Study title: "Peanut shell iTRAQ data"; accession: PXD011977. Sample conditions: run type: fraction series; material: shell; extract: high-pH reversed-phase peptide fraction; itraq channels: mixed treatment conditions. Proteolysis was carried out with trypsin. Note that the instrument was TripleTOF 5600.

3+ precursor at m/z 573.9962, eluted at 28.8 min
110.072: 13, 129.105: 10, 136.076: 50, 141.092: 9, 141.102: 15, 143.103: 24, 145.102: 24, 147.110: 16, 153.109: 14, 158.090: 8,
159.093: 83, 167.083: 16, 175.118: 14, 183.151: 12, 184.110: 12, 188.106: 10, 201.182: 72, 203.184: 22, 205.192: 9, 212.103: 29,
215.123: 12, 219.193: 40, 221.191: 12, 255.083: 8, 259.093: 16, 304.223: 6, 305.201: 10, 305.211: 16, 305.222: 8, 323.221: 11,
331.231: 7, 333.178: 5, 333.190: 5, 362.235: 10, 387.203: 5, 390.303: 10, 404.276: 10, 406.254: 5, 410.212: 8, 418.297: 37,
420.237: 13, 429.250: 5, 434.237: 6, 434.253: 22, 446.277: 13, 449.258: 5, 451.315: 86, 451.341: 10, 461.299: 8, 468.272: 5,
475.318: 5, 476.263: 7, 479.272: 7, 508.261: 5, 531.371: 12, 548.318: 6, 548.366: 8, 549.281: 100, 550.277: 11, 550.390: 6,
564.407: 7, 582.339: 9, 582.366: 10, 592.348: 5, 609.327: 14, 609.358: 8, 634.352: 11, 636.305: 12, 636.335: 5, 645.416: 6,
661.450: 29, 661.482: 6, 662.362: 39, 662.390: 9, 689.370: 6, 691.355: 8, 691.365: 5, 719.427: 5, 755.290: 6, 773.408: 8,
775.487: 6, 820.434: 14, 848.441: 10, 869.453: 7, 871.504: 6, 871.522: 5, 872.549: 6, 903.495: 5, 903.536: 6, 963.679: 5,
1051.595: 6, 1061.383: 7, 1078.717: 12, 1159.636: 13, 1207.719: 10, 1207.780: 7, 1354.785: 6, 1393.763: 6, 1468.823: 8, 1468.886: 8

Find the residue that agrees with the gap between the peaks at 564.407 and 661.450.
Subtraction gives 97.043, which matches the residue mass of proline (P) (97.053).

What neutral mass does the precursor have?
M = (m/z − 1.00728) × 3 = 1718.967 Da.

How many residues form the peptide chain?
Peptide length = 9 residues.

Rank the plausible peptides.
  [iTRAQ8plex]-EDLWPNPLK[iTRAQ8plex] - 99%

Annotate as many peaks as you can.
| m/z | ion |
|---|---|
| 549.281 | b2 |
| 451.315 | y1 |
| 159.093 | W immonium |
| 662.362 | b3 |
| 661.450 | y3 |
| 434.253 | b1 |
| 305.211 | whole tag |
| 848.441 | b4 |
| 331.231 | y3(2+) |
| 564.407 | y2 |
| 872.549 | y5 |
| 775.487 | y4 |
| 406.254 | a1 |

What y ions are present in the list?
y1, y2, y3, y4 and y5.